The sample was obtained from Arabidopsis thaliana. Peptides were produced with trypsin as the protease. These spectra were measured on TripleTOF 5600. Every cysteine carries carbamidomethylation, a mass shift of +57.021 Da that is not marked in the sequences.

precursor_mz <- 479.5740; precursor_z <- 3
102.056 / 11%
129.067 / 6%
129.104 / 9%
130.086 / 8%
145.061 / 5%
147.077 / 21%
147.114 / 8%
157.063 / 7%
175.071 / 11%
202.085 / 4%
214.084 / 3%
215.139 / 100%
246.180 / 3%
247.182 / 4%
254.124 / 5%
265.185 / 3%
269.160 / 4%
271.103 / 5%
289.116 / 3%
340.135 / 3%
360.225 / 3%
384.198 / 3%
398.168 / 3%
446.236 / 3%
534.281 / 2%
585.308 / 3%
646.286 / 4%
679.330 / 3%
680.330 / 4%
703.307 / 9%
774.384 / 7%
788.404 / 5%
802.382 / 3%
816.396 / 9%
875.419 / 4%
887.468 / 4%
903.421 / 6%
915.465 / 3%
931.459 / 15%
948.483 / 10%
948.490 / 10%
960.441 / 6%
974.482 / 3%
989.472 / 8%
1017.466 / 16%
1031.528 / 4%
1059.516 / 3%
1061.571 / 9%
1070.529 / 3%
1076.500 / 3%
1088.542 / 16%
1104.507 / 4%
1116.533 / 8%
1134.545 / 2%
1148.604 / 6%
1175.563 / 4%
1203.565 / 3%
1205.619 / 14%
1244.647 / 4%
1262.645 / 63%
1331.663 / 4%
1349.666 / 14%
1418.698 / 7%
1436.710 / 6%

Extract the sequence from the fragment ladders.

The precursor, m/z 479.5740 with charge state 3+, has neutral mass 1435.700 Da.

y series, C-terminal residue first, counted from water plus a proton (19.018):
y1 147.114: +128.096 = K
y2 246.180: +99.066 = V
y? 360.225: +114.045 = perhaps N, or G + G
y? 534.281: +174.056 = perhaps S + S
y? 948.483: +414.202 = residues left unassigned
y? 1061.571: +113.088 = L/I
y? 1148.604: +87.033 = S
y? 1205.619: +57.015 = G
y? 1262.645: +57.026 = G
y? 1349.666: +87.021 = S
MH+ exceeds the last y ion by 87.04, corresponding to S

b series (read from the N-terminus; start 1.007, a proton):
b2 175.071: +174.064 = perhaps S + S
b? 289.116: +114.045 = perhaps N, or G + G
b? 816.396: +527.280 = residues left unassigned
b? 903.421: +87.025 = S

Across the two ladders, b 816.396 to the complement of y 948.483: 327.16 = residues left unassigned

Result: SSGGSL<327.16>S<174.056><114.045>VK, incomplete where a mass is shown. Mass does not tell L from I, so L stands for either.

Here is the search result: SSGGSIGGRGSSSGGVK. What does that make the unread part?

327.16 = GGRG (calculated 327.166)
174.056 = SS (calculated 174.064)
114.045 = GG (calculated 114.043)
The whole peptide comes to 1435.702 Da, against 1435.700 measured.

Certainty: very strong
Fragment ions: y15 1262.65; a2 147.08; y11-17 931.46; y16 1349.67; y14 1205.62; b2 175.07; y11 948.48; y12 1061.57; y1-18 129.10; b10 816.40; y1-17 130.09; y1 147.11; b2-18 157.06; y13 1148.60; b11 903.42; precursor 1436.71; internal-SG 145.06; b4-18 271.10; a10 788.40; y15-18 1244.65; y16-18 1331.66; b3-18 214.08; y2 246.18; y10^2 446.24; b4 289.12; y4 360.23; y6 534.28